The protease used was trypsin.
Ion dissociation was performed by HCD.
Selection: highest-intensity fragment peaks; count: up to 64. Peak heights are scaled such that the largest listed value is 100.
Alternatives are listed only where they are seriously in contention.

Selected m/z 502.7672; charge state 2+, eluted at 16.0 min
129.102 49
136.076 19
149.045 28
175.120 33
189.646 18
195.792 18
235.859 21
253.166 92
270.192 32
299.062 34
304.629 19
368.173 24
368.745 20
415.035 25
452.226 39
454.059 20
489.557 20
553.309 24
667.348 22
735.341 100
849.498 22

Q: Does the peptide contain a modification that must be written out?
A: None to report.

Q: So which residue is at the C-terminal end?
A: Arginine, written R.

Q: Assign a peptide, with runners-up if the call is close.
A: LRPADNYR [fairly confident]

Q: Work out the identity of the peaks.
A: {"y1": 175.120, "y3": 452.226, "y6": 735.341, "y6(2+)": 368.173, "b2": 270.192, "b5": 553.309, "b6": 667.348, "b2-17": 253.166, "immonium Y": 136.076}

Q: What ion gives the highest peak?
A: The peak at m/z 735.341 is the ion y6, which here means the last 6 residues (PADNYR), charge 1+.

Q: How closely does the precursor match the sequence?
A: That is an error of -0.1 ppm, since the calculated m/z is 502.7672.

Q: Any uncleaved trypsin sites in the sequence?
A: No missed cleavages.